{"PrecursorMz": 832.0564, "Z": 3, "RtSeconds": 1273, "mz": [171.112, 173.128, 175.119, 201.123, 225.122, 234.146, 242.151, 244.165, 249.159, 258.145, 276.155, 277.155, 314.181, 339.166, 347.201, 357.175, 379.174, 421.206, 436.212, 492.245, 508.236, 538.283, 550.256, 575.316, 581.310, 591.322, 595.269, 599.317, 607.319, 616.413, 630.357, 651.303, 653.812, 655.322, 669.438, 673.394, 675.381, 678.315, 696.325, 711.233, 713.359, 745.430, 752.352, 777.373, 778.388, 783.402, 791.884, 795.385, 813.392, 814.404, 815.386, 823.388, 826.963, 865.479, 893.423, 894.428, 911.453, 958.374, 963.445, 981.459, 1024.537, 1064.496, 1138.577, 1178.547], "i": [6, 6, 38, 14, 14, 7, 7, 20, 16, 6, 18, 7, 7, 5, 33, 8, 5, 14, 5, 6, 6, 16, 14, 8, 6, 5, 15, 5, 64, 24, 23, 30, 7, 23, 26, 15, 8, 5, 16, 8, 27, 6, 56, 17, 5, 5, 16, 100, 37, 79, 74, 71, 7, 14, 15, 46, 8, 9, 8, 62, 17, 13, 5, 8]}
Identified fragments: 175.119 y1 +R, 436.212 y4 +SSS, 550.256 y5 +N, 651.303 y6 +T, 752.352 y7 +T, 823.388 y8 +A, 894.428 y9 +A, 981.459 y10 +S, 314.181 b3 +KAN, 599.317 b6 +PST, 713.359 b7 +N, 911.453 b9 +PT, 1024.537 b10 +L, 1138.577 b11 +N, 963.445 y10-H2O, 581.310 b6-H2O, 696.325 b7-NH3, 1064.496 b21-H2O++
Proposed peptides:
  KANPSTNPTLNNNM(ox)SAATTNSSSR 99%
Modified residues: oxidation on M14 | Elemental formula: C97H164N34O41S | Calculated mass: 2493.1514 Da | Share of listed intensity explained: 34% | Protein: Heme-responsive zinc finger transcription factor HAP1 (HAP1, P0CE41) | Location: 725-748 | Organism: Saccharomyces cerevisiae | Measured neutral mass: 2493.147 Da | Residues the ladder does not order: K1-N3, P4-T6, P8-T9, N12-M14

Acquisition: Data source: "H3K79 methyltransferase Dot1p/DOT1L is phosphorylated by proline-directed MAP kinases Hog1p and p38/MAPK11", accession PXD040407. Origin (species): Saccharomyces cerevisiae. Peptides analysed by nano-LC-MS/MS with HCD on an Orbitrap (Q Exactive). Recorded for this sample: material: purified Dot1p protein (gel band). The peptides result from digestion with trypsin. Analysis was carried out on Q Exactive HF.